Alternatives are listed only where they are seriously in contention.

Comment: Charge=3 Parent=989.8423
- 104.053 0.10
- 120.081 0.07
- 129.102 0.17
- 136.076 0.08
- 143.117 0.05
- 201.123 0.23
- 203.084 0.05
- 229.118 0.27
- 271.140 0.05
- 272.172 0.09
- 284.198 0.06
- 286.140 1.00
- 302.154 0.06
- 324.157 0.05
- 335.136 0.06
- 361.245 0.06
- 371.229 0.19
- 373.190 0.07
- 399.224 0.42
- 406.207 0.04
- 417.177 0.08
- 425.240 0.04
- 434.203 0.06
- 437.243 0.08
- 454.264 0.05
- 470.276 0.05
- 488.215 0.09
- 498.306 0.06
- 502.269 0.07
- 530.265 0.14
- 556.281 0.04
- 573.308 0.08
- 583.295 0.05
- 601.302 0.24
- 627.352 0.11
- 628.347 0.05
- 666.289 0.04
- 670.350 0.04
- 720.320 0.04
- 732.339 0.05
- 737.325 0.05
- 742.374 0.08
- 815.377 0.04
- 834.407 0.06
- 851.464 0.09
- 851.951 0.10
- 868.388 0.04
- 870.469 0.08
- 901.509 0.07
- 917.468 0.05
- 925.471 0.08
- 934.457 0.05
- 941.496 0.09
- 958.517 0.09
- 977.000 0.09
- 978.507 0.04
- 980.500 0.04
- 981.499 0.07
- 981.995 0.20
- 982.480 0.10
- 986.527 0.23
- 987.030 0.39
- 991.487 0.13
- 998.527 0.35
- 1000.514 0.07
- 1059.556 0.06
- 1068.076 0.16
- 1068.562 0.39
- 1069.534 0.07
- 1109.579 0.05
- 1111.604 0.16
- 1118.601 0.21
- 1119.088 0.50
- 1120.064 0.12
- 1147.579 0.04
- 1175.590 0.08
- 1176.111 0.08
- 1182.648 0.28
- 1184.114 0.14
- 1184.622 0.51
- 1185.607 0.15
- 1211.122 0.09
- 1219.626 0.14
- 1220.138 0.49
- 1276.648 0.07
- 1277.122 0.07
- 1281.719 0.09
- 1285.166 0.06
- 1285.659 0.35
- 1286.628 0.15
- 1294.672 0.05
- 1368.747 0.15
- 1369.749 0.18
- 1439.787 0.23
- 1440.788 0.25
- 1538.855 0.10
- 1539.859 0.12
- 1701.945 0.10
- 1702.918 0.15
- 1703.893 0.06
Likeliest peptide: DLGLMAMTYGNVYVASVALGAKDEHTLK, probability 0.99
Molecular formula: C131H211N33O41S2
Calculated mass: 2966.4882 Da
Precursor mass error: +5.7 ppm
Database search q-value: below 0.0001
From protein: Pyruvate flavodoxin/ferredoxin oxidoreductase domain protein (Amuc_0799, B2UQ98)
Taxon: Akkermansia muciniphila
Order taken from the database: D1-L2, T8-Y9, G10-V12, G20-A21, T26-K28
Marked peaks: 104.05 = imm M, 129.10 = y1-H2O, 136.08 = imm Y, 201.12 = a2, 203.08 = int. MA, 229.12 = b2, 271.14 = int. GNV, 284.20 = int. LGL, 286.14 = b3, 302.15 = int. GLM, 335.14 = int. YGN, 361.25 = y3, 371.23 = a4, 373.19 = int. GLMA, 399.22 = b4, 434.20 = int. YGNV, 498.31 = y4, 502.27 = a5, 530.27 = b5, 573.31 = a6, 583.30 = b6-H2O, 601.30 = b6, 627.35 = y5, 732.34 = b7, 742.37 = y6, 815.38 = b8-H2O, 851.46 = y16^2, 870.47 = y7, 981.50 = y9-NH3, 986.53 = y19^2, 987.03 = y19^2 iso1, 998.53 = y9, 1059.56 = y20-NH3^2, 1109.58 = y21-H2O^2, 1111.60 = y10, 1175.59 = y22-NH3^2, 1182.65 = y11, 1184.11 = y22^2, 1211.12 = y23-NH3^2, 1219.63 = y23^2, 1281.72 = y12, 1368.75 = y13, 1369.75 = y13 iso1, 1439.79 = y14, 1440.79 = y14 iso1, 1538.86 = y15, 1539.86 = y15 iso1

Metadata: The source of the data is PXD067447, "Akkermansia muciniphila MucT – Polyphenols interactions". The sample comes from Akkermansia muciniphila ATCC BAA-835. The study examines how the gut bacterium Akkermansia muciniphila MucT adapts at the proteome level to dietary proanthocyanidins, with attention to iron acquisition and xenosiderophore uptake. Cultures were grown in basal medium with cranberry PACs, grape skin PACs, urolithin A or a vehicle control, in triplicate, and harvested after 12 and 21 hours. The sample: strain: MucT (ATCC BAA-835); material: cells; medium: basal medium; treatment: vehicle control; time: 21 h. Digestion was done with trypsin. Spectra from Orbitrap Exploris 480, fragmentation method HCD.